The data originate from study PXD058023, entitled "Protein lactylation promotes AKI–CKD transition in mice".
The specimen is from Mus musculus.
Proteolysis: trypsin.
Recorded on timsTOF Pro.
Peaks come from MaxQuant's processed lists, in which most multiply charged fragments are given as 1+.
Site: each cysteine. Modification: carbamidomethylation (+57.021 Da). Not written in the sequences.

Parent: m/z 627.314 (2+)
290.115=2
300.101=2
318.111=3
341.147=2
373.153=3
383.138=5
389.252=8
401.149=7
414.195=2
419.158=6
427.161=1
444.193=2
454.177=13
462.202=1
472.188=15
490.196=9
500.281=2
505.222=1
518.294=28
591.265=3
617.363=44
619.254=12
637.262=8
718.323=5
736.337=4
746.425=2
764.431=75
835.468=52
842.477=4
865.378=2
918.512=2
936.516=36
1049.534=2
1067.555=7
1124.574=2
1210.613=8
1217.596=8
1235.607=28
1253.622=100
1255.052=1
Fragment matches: y2 +K(hib)R = 389.252, y3 +E = 518.294, y4 +V = 617.363, y5 +F = 764.431, y6 +A = 835.468, y7 +T = 936.516, y8 +M = 1067.555, y9 +G = 1124.574, b3 +EGM = 318.111, b4 +T = 419.158, b5 +A = 490.196, b6 +F = 637.262, b7 +V = 736.337, b8 +E = 865.378, y3-H2O = 500.281, y5-H2O = 746.425, y7-H2O = 918.512, b3-H2O = 300.101, b4-H2O = 401.149, b5-H2O = 472.188, b6-H2O = 619.254, b7-H2O = 718.323, a3 = 290.115, a5 = 462.202, prec = 1253.622
Ranking: {"EGMTAFVEK(hib)R": "good, 90%"}
Elemental formula: C54H88N14O18S
Calculated monoisotopic mass: 1252.6122 Da
Matched intensity: 84%
Bond coverage: 8 of 9